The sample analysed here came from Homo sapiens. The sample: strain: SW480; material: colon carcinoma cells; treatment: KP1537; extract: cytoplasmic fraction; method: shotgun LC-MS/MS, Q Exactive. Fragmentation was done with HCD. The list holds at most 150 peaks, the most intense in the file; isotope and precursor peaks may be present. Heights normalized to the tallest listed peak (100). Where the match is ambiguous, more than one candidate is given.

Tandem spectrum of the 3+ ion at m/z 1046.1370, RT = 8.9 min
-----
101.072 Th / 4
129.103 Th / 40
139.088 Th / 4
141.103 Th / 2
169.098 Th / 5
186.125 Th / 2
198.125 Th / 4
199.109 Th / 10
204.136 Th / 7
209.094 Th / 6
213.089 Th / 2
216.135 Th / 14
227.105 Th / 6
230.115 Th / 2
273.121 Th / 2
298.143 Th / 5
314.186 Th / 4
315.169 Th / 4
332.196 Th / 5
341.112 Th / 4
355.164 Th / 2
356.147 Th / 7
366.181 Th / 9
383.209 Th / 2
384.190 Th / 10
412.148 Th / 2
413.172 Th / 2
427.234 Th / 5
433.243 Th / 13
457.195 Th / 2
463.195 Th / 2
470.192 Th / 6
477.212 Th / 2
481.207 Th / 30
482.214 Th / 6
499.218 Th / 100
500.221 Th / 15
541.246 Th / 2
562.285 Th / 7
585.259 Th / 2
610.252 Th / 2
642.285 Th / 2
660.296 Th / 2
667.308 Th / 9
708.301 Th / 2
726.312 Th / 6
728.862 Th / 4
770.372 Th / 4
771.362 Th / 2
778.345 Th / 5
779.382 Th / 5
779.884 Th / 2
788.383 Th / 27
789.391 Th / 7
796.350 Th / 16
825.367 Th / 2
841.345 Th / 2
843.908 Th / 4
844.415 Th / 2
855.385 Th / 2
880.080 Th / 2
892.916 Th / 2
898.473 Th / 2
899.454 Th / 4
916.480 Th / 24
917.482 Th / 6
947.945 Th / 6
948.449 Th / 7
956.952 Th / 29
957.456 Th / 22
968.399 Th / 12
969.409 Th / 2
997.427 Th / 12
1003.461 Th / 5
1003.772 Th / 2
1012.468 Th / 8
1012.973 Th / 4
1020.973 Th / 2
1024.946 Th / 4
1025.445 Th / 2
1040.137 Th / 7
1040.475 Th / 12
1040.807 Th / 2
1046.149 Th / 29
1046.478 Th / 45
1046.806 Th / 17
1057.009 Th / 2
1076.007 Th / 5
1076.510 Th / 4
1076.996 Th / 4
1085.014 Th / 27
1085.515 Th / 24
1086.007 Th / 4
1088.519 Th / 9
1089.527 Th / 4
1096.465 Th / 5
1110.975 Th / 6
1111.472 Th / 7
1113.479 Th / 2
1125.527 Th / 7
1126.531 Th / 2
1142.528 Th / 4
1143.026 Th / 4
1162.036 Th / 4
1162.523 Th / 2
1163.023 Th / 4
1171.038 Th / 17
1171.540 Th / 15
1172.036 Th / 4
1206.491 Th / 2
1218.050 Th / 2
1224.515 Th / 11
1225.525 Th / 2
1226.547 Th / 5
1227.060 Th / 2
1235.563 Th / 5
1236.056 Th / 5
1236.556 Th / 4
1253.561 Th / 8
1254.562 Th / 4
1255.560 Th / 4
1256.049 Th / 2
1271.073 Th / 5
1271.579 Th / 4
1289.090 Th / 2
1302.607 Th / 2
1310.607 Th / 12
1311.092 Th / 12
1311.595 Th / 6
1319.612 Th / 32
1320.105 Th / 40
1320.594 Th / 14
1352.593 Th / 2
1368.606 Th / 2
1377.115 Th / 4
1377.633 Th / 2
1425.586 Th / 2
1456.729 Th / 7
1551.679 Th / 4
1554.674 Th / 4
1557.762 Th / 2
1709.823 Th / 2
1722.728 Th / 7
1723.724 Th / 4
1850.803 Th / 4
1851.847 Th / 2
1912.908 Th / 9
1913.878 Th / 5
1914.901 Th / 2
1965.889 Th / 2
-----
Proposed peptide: (-17.03)-QGSKDPAEGDGAQPEETPRDGDKPEETQGK (prob. 99%)
PTMs: cyclisation to pyroglutamate on the N-terminus; Chemical formula: C127H198N38O55; Calculated monoisotopic mass: 3135.3865 Da; Precursor mass error: +0.9 ppm; Matched intensity: 86%; From protein: Neutral alpha-glucosidase AB (GANAB, Q14697); Protein positions: 188-217; Organism: Homo sapiens; Precursor neutral mass: 3135.389 Da; Stretches of unproven order: Q1-K4, G11-A12, P14-E15, P18-D20, G21-D22, P24-E25, G29-K30
What each peak is: imm. Q 101.072, y1-H2O 129.103, int. PA-CO 141.103, int. PA 169.098, y2-H2O 186.125, int. SK-H2O 198.125, int. TP 199.109, y2 204.136, int. PE-H2O 209.094, int. DP 213.089, int. SK 216.135, int. PE 227.105, int. TQ 230.115, int. PAE 298.143, y3-H2O 314.186, y3-NH3 315.169, y3 332.196, int. QPE 355.164, int. PEE 356.147, b4-H2O 366.181, b4 384.190, int. DPAE 413.172, y4 433.243, int. PEET 457.195, int. PAEGD 470.192, b5-H2O 481.207, b5-H2O iso1 482.214, b5 499.218, b5 iso1 500.221, y5 562.285, int. PEETQ 585.259, b7 667.308, y13^2 728.862, y7-H2O 770.372, y7-NH3 771.362, b8-H2O 778.345, y14^2 779.382, y14^2 iso1 779.884, y7 788.383, y7 iso1 789.391, b8 796.350, y15^2 843.908, y15^2 iso1 844.415, y8-H2O 898.473, y8-NH3 899.454, y8 916.480, y8 iso1 917.482, y17-H2O^2 947.945, y17-H2O^2 iso1 948.449, y17^2 956.952, y17^2 iso1 957.456, b10 968.399, b10 iso1 969.409, y18-NH3^2 1012.468, y18-NH3^2 iso1 1012.973, y18^2 1020.973, b20^2 1024.946, b20^2 iso1 1025.445, parent-H2O^3 1040.137, parent-H2O^3 iso1 1040.475, parent-H2O^3 iso2 1040.807, parent^3 1046.149, parent^3 iso1 1046.478, parent^3 iso2 1046.806, y20-H2O^2 1076.007, y20-H2O^2 iso1 1076.510, y20^2 1085.014, y20^2 iso1 1085.515, y10 1088.519, y10 iso1 1089.527, b12 1096.465, b22^2 1110.975, b22^2 iso1 1111.472, y21^2 1142.528, y21^2 iso1 1143.026, y22-H2O^2 1162.036, y22-NH3^2 1162.523, y22-NH3^2 iso1 1163.023, y22^2 1171.038, y22^2 iso1 1171.540, y22^2 iso2 1172.036, b13-H2O 1206.491, b13 1224.515, b13 iso1 1225.525, y23-H2O^2 1226.547, y23^2 1235.563, y23^2 iso1 1236.056, y23^2 iso2 1236.556, y24^2 1271.073, y24^2 iso1 1271.579, y25-H2O^2 1310.607, y25-NH3^2 1311.092, y25-NH3^2 iso1 1311.595, y25^2 1319.612, y25^2 iso1 1320.105, b26^2 1352.593, y26-NH3^2 1368.606, y26^2 1377.115, y13 1456.729, y14 1557.762, y17 1912.908